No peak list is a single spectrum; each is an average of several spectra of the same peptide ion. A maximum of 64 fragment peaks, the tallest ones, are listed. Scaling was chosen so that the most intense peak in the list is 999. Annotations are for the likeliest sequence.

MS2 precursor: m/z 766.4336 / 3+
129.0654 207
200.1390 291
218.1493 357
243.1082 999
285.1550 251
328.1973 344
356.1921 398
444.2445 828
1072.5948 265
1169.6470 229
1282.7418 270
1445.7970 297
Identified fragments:
m/z 218.1493: y2
m/z 444.2445: y4
m/z 1169.6470: y10
m/z 1282.7418: y11
m/z 1445.7970: y12
m/z 129.0654: b2
m/z 243.1082: b3
m/z 356.1921: b4
m/z 200.1390: y2-H2O
m/z 328.1973: a4
m/z 285.1550: int(NGL)
Top candidate: GANLVNGLLYIDLERVIPEAK (0.90)
PTMs: none; Molecular formula: C104H173N27O31; Monoisotopic mass: 2296.2791 Da; Backbone bonds with an ion: 8 of 20; From protein: Small heat shock protein IbpA (ibpA, P0C054); Position in protein: 109-129; Residues the ladder does not order: G1-A2, V5-L9, D12-I17, P18-E19, A20-K21

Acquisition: The origin of the sample is Escherichia coli. MS2 fragmentation method: HCD.